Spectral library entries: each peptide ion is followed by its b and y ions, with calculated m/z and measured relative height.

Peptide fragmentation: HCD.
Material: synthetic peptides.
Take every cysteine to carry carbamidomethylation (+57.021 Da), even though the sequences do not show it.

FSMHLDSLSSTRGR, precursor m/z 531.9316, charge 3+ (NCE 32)
175.119[9] y_1
232.140[2] y_2
235.108[14] b_2
332.180[2] y_6++
388.722[2] y_7++
432.238[39] y_8++
489.289[1] y_4
489.752[48] y_9++
503.207[6] b_4
546.294[100] y_10++
614.823[76] y_11++
616.291[3] b_5
663.353[3] y_6
680.344[37] y_12++
723.860[26] y_13++
731.318[2] b_6
776.437[1] y_7
818.350[2] b_7
863.469[3] y_8
978.496[2] y_9
1091.580[1] y_10

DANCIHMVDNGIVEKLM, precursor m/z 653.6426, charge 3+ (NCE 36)
150.058[54] y_1
187.071[61] b_2
263.142[27] y_2
301.114[17] b_3
310.178[20] y_5++
356.148[7] b_6++
366.720[3] y_6++
391.237[82] y_3
421.668[3] b_7++
461.145[19] b_4
520.280[59] y_4
528.716[2] b_9++
574.229[6] b_5
585.737[3] b_10++
614.248[21] b_11++
619.348[100] y_5
711.288[36] b_6
732.432[7] y_6
749.891[2] y_13++
789.454[9] y_7
842.328[25] b_7
886.928[2] y_15++
903.497[3] y_8
941.397[17] b_8
1018.524[4] y_9
1056.424[13] b_9
1117.592[2] y_10
1170.467[3] b_10
1227.488[32] b_11
1340.572[2] b_12

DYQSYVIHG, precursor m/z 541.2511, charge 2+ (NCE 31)
213.098[100] y_2
279.098[27] b_2
326.182[25] y_3
425.251[35] y_4
675.346[53] y_6
803.405[29] y_7

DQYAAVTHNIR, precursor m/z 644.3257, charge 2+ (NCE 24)
175.119[9] y_1
244.093[100] b_2
288.203[5] y_2
320.680[1] y_5++
370.214[1] y_6++
402.246[12] y_3
405.733[6] y_7++
407.156[48] b_3
441.251[16] y_8++
478.193[29] b_4
522.783[65] y_9++
539.305[24] y_4
549.230[29] b_5
557.270[1] b_10++
586.812[29] y_10++
640.353[79] y_5
648.299[13] b_6
739.421[50] y_6
749.346[4] b_7
810.458[66] y_7
881.495[54] y_8
886.405[3] b_8
1000.448[3] b_9
1044.558[38] y_9
1113.532[4] b_10

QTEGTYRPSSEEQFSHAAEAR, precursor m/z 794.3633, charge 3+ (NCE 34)
175.119[69] y_1
246.156[79] y_2
327.670[27] y_6++
446.236[27] y_4
517.273[85] y_5
654.332[61] y_6
741.364[100] y_7
773.350[19] y_14++
851.401[19] y_15++
888.432[53] y_8
1011.967[47] y_18++
1076.488[74] y_19++
1127.012[58] y_20++
1274.576[27] y_11

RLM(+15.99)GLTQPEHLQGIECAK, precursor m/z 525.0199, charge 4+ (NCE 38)
147.113[56] y_1
209.118[22] b_3++
218.150[21] y_2
237.628[7] b_4++
270.192[11] b_2
344.694[16] b_6++
378.181[31] y_3
417.228[20] b_3
474.249[100] b_4
474.250[100] b_12+++
507.223[25] y_4
528.269[29] y_9++
587.333[41] b_5
592.790[7] y_10++
620.307[6] y_5
641.316[38] y_11++
677.329[43] y_6
688.381[18] b_6
805.387[18] y_7
918.471[32] y_8
1055.530[11] y_9

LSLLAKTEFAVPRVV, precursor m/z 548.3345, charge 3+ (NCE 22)
118.086[1] y_1
201.123[26] b_2
235.658[13] y_4++
285.192[5] y_5++
314.207[7] b_3
320.711[1] y_6++
373.256[1] y_3
394.245[4] y_7++
427.292[5] b_4
428.761[4] b_8++
458.766[1] y_8++
470.309[100] y_4
498.329[4] b_5
502.295[7] b_9++
509.290[1] y_9++
537.813[18] b_10++
569.377[15] y_5
573.338[8] y_10++
587.348[12] b_11++
608.856[31] y_11++
626.424[1] b_6
640.414[12] y_6
665.398[38] y_12++
713.924[1] b_13++
721.940[57] y_13++
727.471[1] b_7
763.459[1] b_14++
765.456[30] y_14++
787.482[3] y_7
856.514[4] b_8
916.525[1] y_8
1003.582[3] b_9
1017.573[1] y_9
1074.619[14] b_10
1173.688[1] b_11

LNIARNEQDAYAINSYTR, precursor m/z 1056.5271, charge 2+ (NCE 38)
175.119[46] y_1
228.134[96] b_2
276.167[10] y_2
341.218[20] b_3
412.255[6] b_4
439.230[11] y_3
526.262[13] y_4
527.767[9] b_9++
563.286[11] b_10++
568.357[16] b_5
640.305[21] y_5
644.818[5] b_11++
680.336[4] b_12++
682.399[6] b_6
753.389[13] y_6
811.442[19] b_7
824.426[21] y_7
850.903[1] y_14++
886.422[3] y_15++
939.501[8] b_8
942.964[5] y_16++
987.489[15] y_8
999.985[1] y_17++
1054.528[100] b_9
1058.526[96] y_9
1125.565[20] b_10
1173.553[16] y_10
1288.628[12] b_11
1301.612[16] y_11
1359.665[21] b_12
1430.655[8] y_12
1472.749[7] b_13
1544.698[11] y_13
1586.792[4] b_14
1673.824[1] b_15

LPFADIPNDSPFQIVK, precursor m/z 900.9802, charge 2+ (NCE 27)
147.113[8] y_1
211.144[13] b_2
358.213[13] b_3
429.250[7] b_4
544.277[44] b_5
657.361[48] b_6
818.477[7] y_7
844.438[15] y_15++
1070.515[8] b_10
1144.600[100] y_10
1443.748[8] y_13

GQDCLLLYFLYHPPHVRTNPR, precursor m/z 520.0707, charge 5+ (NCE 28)
186.087[5] b_2
358.537[3] y_9+++
404.223[17] y_10+++
458.578[14] y_11+++
461.145[7] b_4
488.775[8] y_8++
496.272[36] y_12+++
537.302[100] y_9++
545.295[91] y_13+++
574.229[24] b_5
599.650[90] y_14+++
605.831[40] y_10++
637.344[46] y_15+++
675.039[10] y_16+++
687.363[29] y_11++
712.734[3] y_17+++
743.905[21] y_12++
800.397[8] b_7
817.439[12] y_13++
898.971[3] y_14++

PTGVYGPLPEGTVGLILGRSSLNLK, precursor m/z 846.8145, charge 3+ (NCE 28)
147.113[5] y_1
199.108[17] b_2
244.166[2] y_4++
256.129[26] b_3
260.197[4] y_2
355.198[64] b_4
374.240[3] y_3
518.261[33] b_5
550.843[1] y_10++
575.282[19] b_6
635.896[2] y_12++
764.464[4] y_15++
785.419[13] b_8
874.510[7] y_8
877.512[64] y_17++
934.054[3] y_18++
982.581[69] y_19++
987.595[5] y_9
1011.091[100] y_20++
1092.623[92] y_21++
1100.679[3] y_10
1140.123[6] b_23++
1142.157[6] y_22++
1170.668[24] y_23++
1196.665[3] b_24++
1221.192[7] y_24++
1270.784[4] y_12
1438.758[2] b_15
1754.017[3] y_17